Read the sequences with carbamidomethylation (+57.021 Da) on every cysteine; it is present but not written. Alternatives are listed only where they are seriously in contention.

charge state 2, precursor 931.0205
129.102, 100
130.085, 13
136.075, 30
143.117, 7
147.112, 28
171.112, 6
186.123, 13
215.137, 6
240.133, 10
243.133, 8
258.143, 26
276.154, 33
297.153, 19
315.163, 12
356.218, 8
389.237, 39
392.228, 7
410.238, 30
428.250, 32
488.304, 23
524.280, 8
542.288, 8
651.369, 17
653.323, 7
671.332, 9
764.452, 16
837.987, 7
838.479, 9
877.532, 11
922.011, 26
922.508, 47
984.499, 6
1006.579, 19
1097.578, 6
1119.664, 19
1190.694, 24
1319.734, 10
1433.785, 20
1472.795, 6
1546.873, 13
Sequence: EGKLNEALEILYVIEK
Probability: 0.99
Formula: C85H141N19O27; Backbone bonds with an ion: 14 of 15; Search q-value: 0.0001; Protein: PCI domain-containing protein (TRIADDRAFT_35460, B3RNB0); Location: 23-38; Observed mass: 1860.026 Da
Labelled peaks: y1 147.112 | y2 276.154 | y3 389.237 | y4 488.304 | y5 651.369 | y6 764.452 | y7 877.532 | y8 1006.579 | y9 1119.664 | y10 1190.694 | y11 1319.734 | y12 1433.785 | y13 1546.873 | y14++ 837.987 | b3 315.163 | b4 428.250 | b5 542.288 | b6 671.332 | b9 984.499 | b10 1097.578 | b13 1472.795 | y1-H2O 129.102 | y1-NH3 130.085 | y2-H2O 258.143 | b3-H2O 297.153 | b4-H2O 410.238 | b5-H2O 524.280 | b6-H2O 653.323 | precursor-H2O++ 922.011 | precursor-NH3++ 922.508 | internal GK 186.123 | internal LE-CO 215.137 | internal LE 243.133 | internal LEI 356.218 | imm(Y) 136.075

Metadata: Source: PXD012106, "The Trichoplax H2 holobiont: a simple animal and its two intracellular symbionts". Organism of origin: Trichoplax sp. H2. Sample conditions: material: whole animals. The protein sample was treated with trypsin for digestion. The spectra come from Q Exactive, and fragmentation was by HCD.